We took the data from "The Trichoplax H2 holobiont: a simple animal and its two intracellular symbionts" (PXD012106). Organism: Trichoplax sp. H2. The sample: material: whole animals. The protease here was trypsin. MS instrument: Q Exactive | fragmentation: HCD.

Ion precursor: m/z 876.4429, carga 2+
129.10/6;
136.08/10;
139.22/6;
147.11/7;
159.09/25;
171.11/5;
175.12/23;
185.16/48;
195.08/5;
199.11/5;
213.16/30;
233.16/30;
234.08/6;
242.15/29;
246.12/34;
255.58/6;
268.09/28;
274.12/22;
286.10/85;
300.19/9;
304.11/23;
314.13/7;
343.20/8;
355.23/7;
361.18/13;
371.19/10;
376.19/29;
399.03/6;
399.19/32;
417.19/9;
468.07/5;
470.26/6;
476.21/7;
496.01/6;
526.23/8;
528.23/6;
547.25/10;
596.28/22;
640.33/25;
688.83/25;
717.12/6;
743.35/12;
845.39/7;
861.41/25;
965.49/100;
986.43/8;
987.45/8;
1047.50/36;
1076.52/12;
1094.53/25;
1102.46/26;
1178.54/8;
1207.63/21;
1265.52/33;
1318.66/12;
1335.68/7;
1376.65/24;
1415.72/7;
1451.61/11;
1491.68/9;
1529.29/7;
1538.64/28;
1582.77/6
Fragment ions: 147.11 -> y1 | 640.33 -> y6 | 965.49 -> y9 | 1094.53 -> y10 | 1207.63 -> y11 | 1335.68 -> y12 | 304.11 -> b3 | 417.19 -> b4 | 129.10 -> y1-H2O | 1076.52 -> y10-H2O | 1318.66 -> y12-NH3 | 286.10 -> b3-H2O | 399.19 -> b4-H2O | 528.23 -> b5-NH3 | 343.20 -> internal-TIQ | 355.23 -> internal-IQL | 371.19 -> internal-QLE | 136.08 -> imm(Y)
Possible peptides:
  DSTIQLEPLDSAATYK (0.90)
Modified residues: none
Molecular formula: C76H122N18O29
Monoisotopic mass: 1750.8625 Da
Mass error: +5.0 ppm
Intensity explained: 36%
Bond coverage: 7 of 15
Observed mass: 1750.871 Da
Probable co-eluting peptide: LVSWYDNEFGYSNR/2 at m/z 875.40, with 175.12 -> y1 | 213.16 -> b2 | 300.19 -> b3 | 376.19 -> y3 | 596.28 -> y5 | 743.35 -> y6 | 986.43 -> y8